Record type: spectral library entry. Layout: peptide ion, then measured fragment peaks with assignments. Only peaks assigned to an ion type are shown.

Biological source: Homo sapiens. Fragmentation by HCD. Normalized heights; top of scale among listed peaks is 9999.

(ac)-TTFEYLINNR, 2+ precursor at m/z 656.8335
120.081; 6552 "immonium F"
136.077; 225 "immonium Y"
175.119; 1250 "y1"
221.129; 2010 "int TF-CO"
227.103; 3051 "b2-H2O"
228.135; 271 "int IN"
229.094; 137 "int NN"
245.114; 772 "b2"
249.124; 5351 "int TF"
272.136; 321 "y2-NH3"
277.119; 4582 "int FE"
289.163; 824 "y2"
364.188; 809 "a3"
374.172; 2162 "b3-H2O"
378.168; 1869 "int TFE"
386.180; 854 "y3-NH3"
392.183; 2632 "b3"
403.207; 4887 "y3"
440.181; 322 "int FEY"
499.266; 719 "y4-NH3"
503.215; 275 "b4-H2O"
516.291; 6552 "y4"
521.227; 3440 "b4"
629.375; 5678 "y5"
684.293; 793 "b5"
775.409; 647 "y6-NH3"
792.439; 9999 "y6"
797.368; 241 "b6"
903.468; 817 "y7-H2O"
921.483; 7616 "y7"
1068.555; 1676 "y8"
How sure: confident

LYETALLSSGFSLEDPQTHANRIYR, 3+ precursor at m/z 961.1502
101.071; 611 "immonium Q"
102.055; 284 "immonium E"
110.071; 1158 "immonium H"
120.081; 941 "immonium F"
136.076; 2741 "immonium Y"
173.128; 286 "int LS-CO"
175.119; 886 "y1"
185.128; 242 "int AL"
201.124; 256 "int LS"
213.086; 432 "int DP"
249.159; 2966 "a2"
277.154; 1521 "b2"
286.176; 604 "int TAL"
293.113; 732 "int YE"
394.161; 255 "int YET"
406.199; 426 "b3"
415.218; 260 "int ETAL"
560.273; 497 "b5-H2O"
578.276; 810 "b5"
628.335; 9999 "y10^2+"
673.355; 487 "b6-H2O"
685.842; 272 "y11^2+"
691.366; 635 "b6"
850.430; 536 "y14^2+"
952.476; 1476 "y16^2+"
995.987; 1273 "y17^2+"
1030.988; 470 "y18-NH3^2+"
1039.504; 4104 "y18^2+"
1096.048; 2363 "y19^2+"
1152.589; 1754 "y20^2+"
1188.101; 755 "y21^2+"
1238.638; 1017 "y22^2+"
1255.667; 1599 "y10"
1294.638; 513 "y23-NH3^2+"
1303.144; 764 "y23^2+"
How sure: confident

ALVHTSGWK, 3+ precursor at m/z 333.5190
110.072; 1125 "immonium H"
129.103; 1048 "y1-H2O"
130.087; 583 "y1-NH3"
147.113; 963 "y1"
157.134; 7284 "a2"
159.092; 538 "immonium W"
185.129; 1460 "b2"
185.165; 1231 "int LV-CO"
209.141; 638 "int VH-CO"
213.160; 410 "int LV"
237.135; 3091 "int VH"
239.113; 253 "int HT"
309.840; 193 "y8^3+"
327.515; 114 "parent-H2O^3+"
338.183; 305 "int VHT"
349.175; 2556 "y6-H2O^2+"
350.219; 498 "int LVH"
358.180; 7553 "y6^2+"
390.213; 599 "y3"
398.709; 4814 "y7-H2O^2+"
407.715; 9999 "y7^2+"
432.189; 210 "int TSGW"
455.252; 855 "y8-H2O^2+"
464.257; 4309 "y8^2+"
477.247; 1203 "y4"
560.284; 328 "y5-H2O"
578.294; 5102 "y5"
697.343; 438 "y6-H2O"
715.353; 2414 "y6"
814.419; 161 "y7"
How sure: confident